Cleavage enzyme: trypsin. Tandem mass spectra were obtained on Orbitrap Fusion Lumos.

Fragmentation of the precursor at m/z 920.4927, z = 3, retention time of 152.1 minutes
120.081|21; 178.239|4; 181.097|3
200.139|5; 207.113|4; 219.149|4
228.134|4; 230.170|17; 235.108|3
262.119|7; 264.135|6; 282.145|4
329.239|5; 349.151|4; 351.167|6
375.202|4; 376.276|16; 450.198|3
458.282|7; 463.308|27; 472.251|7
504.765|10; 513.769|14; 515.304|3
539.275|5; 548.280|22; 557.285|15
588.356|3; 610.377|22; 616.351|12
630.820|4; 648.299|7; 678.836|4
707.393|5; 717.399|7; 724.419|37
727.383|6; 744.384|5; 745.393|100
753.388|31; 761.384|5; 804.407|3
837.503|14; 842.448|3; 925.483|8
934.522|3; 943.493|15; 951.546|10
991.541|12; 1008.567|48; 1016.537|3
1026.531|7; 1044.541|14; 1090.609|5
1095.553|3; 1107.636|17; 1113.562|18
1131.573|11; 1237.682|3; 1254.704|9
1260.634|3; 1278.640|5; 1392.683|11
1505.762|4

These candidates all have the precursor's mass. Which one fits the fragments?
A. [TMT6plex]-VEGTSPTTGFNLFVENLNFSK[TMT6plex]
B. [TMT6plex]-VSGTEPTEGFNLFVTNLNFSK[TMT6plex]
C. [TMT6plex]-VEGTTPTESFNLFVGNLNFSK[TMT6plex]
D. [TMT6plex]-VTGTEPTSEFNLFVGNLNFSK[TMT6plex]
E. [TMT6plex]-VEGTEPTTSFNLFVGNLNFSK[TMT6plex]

Answer: E, [TMT6plex]-VEGTEPTTSFNLFVGNLNFSK[TMT6plex]. The counts of b and y ions that match are 10 for A, 7 for B, 19 for C, 16 for D and 21 for E.

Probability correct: 0.99
Peak labels: 120.081 imm(F), 200.139 int(NL-CO), 207.113 int(SF-CO), 228.134 int(NL), 230.170 intact tag, 235.108 int(SF), 262.119 int(FN), 329.239 b1, 349.151 int(SFN), 375.202 int(FNL), 376.276 y1, 450.198 int(TSFN), 458.282 b2, 463.308 y2, 515.304 b3, 588.356 a4, 610.377 y3, 616.351 b4, 648.299 int(PTTSFN), 707.393 y4-NH3, 717.399 a5, 724.419 y4, 727.383 b5-H2O, 745.393 b5, 837.503 y5, 842.448 b6, 925.483 b7-H2O, 934.522 y6-NH3, 943.493 b7, 951.546 y6, 991.541 y7-NH3, 1008.567 y7, 1026.531 b8-H2O, 1044.541 b8, 1090.609 y8-NH3, 1107.636 y8, 1113.562 b9-H2O, 1131.573 b9, 1237.682 y9-NH3, 1254.704 y9, 1260.634 b10-H2O, 1278.640 b10, 1392.683 b11, 1505.762 b12